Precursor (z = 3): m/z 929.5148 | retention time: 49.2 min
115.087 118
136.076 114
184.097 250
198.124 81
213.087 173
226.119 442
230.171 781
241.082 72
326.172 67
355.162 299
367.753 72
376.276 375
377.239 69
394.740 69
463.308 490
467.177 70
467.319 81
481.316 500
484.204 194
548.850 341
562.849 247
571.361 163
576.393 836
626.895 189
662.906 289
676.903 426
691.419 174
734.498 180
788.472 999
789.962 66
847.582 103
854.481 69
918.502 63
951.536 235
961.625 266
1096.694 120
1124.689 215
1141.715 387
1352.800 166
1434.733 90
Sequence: [TMT6plex]-FK[TMT6plex]LNYK[Succinyl]PQEEYPDLSK[TMT6plex], 0.90
Calculated monoisotopic mass: 2785.5147 Da
Precursor mass error: +2.8 ppm
Share of listed intensity explained: 79%
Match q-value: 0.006
Protein match: Creatine kinase M-type (Ckm, P07310)
Residues: 10-25
Order not fixed by the main ion series: P7-E10
Peak annotations:
376.276 y1+
463.308 y2+
576.393 y3+
691.419 y4+
788.472 y5+
394.740 y5++
951.536 y6+
1434.733 y10+
377.239 b1+
734.498 b2+
367.753 b2++
847.582 b3+
961.625 b4+
481.316 b4++
1124.689 b5+
562.849 b5++
1352.800 b6+
676.903 b6++
918.502 b10++
1096.694 a5+
198.124 int. PQ-CO
213.087 int. PD
226.119 int. PQ
326.172 int. K[Succinyl]P
355.162 int. PQE
484.204 int. PQEE
136.076 Y immonium
230.171 intact tag

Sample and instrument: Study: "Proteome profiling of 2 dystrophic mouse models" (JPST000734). The sample derives from Mus musculus. The sample: strain: C57BL/6 background; material: tibialis anterior muscle; health: mixed: healthy and Duchenne muscular dystrophy models; time: 16 weeks of age; multiplexed genotypes: wild type, mdx, mdx52 (3 mice each); fraction: IEF fraction 51. Cleaved with trypsin. Which instrument and fragmentation? Q Exactive and HCD.